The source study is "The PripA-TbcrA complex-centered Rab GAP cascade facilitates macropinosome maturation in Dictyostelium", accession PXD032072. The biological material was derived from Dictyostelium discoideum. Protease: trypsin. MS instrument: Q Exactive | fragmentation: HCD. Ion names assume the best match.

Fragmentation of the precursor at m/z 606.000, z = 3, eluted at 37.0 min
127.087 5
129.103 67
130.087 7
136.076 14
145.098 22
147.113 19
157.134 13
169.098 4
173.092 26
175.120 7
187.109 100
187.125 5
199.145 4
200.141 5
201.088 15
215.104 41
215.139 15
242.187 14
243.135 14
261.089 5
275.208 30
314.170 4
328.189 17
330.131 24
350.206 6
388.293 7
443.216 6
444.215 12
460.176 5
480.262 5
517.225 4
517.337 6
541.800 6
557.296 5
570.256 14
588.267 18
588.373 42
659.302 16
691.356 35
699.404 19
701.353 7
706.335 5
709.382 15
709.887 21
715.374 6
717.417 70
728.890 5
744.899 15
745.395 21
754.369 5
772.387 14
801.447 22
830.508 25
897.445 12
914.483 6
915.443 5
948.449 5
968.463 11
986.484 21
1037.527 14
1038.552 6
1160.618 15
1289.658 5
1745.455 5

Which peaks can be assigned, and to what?
y1-H2O = 129.103, y1-NH3 = 130.087, y1 = 147.113, int(EA-CO) = 173.092, a2 = 187.109, int(AK) = 200.141, int(EA) = 201.088, b2 = 215.104, int(IE-CO) = 215.139, int(IK) = 242.187, int(IE) = 243.135, y2 = 275.208, int(AIE) = 314.170, b3 = 328.189, int(EAE) = 330.131, y6-H2O 2+ = 350.206, y3 = 388.293, int(IEAE) = 443.216, y4 = 517.337, y5 = 588.373, y6-H2O = 699.404, b14-NH3 2+ = 706.335, y13 2+ = 709.382, y13 2+ M+1 = 709.887, y6 = 717.417, y14 2+ = 744.899, y14 2+ M+1 = 745.395, b7-NH3 = 754.369, y15 2+ = 801.447, y7 = 830.508, b9-H2O = 897.445, b9 = 915.443, b10-H2O = 968.463, b10 = 986.484, y11 = 1160.618, y12 = 1289.658

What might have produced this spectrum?
1. DVLAKEDGSAIEAEIKK | 0.99

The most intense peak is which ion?
The peak at m/z 187.109 is a2: the first 2 residues (DV), charge 1+, minus CO.

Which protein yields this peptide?
Heat shock 70 kDa protein, mitochondrial (mhsp70, Q8I0H7), residues 597 to 613.

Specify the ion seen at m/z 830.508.
Peak at m/z 830.508, assigned y7: the last 7 residues (IEAEIKK), charge 1+.

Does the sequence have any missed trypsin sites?
Yes, 2; the enzyme did not cut after K5 and K16.